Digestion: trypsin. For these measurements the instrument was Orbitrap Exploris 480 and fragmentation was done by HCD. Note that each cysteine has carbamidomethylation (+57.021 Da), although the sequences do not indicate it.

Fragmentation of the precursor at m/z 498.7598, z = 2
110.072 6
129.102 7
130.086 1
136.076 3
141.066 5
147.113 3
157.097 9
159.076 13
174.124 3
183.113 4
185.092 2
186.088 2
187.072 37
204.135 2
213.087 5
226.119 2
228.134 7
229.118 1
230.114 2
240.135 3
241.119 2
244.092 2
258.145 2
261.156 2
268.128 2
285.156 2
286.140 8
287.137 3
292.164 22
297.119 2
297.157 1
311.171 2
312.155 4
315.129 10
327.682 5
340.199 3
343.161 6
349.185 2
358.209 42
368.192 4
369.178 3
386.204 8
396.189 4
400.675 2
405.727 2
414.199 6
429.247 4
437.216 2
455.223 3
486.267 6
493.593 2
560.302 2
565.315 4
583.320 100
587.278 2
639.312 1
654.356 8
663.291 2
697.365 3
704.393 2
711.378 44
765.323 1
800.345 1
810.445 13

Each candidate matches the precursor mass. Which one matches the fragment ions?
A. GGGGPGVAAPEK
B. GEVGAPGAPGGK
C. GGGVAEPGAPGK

The peptide is GEVGAPGAPGGK (B).

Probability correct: 99%
What each peak is: 583.320 y7, 711.378 y9, 358.209 y4, 187.072 b2, 292.164 y7++, 159.076 a2, 810.445 y10, 157.097 int. VG, 286.140 b3, 386.204 a5, 654.356 y8, 228.134 int. VGA, 129.102 y1-H2O, 343.161 b4, 486.267 y6, 414.199 b5, 327.682 y8++, 396.189 b5-H2O, 429.247 y5, 340.199 y4-H2O, 147.113 y1, 226.119 int. GAP, 268.128 b3-H2O, 258.145 a3, 261.156 y3, 437.216 int. PGAPGG, 405.727 y10++, 204.135 y2, 229.118 int. EV, 639.312 b8, 297.157 int. APGA, 130.086 y1-NH3